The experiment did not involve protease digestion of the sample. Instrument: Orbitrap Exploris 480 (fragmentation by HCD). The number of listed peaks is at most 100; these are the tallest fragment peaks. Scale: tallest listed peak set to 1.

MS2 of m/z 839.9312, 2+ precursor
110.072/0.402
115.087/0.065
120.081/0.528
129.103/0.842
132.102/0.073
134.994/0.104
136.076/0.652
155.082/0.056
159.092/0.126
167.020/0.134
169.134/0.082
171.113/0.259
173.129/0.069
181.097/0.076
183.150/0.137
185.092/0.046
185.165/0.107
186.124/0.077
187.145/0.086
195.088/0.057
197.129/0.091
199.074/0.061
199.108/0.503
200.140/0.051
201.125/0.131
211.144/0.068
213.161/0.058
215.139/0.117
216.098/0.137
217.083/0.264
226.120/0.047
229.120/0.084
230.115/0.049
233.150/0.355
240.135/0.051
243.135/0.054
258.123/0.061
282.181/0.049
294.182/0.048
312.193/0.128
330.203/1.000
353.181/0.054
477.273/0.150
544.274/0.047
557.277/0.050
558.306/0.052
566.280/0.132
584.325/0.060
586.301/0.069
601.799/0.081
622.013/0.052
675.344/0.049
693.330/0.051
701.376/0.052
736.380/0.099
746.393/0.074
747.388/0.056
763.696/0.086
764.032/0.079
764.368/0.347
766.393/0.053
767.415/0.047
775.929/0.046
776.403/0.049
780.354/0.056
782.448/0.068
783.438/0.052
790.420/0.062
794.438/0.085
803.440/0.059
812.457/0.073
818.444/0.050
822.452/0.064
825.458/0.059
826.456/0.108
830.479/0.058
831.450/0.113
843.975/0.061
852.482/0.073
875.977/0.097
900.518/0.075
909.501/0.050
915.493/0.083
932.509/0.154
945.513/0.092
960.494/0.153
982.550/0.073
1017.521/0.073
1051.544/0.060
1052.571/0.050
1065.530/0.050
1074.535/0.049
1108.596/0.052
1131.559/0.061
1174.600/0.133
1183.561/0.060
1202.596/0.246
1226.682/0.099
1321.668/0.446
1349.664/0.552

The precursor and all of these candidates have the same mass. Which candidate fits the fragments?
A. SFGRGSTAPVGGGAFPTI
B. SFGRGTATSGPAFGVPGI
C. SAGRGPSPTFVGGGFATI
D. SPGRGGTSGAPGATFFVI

Choice A (SFGRGSTAPVGGGAFPTI).

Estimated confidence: firm, 99%
Fragment annotation:
132.10,y1
233.15,y2
330.20,y3
477.27,y4
818.44,y9
915.49,y10
1174.60,y13
693.33,b7
764.37,b8
960.49,b10
1017.52,b11
1074.54,b12
1131.56,b13
566.28,b13++
1202.60,b14
601.80,b14++
1349.66,b15
675.34,b15++
215.14,y2-H2O
312.19,y3-H2O
557.28,b13-H2O++
736.38,a8
1321.67,a15
120.08,imm F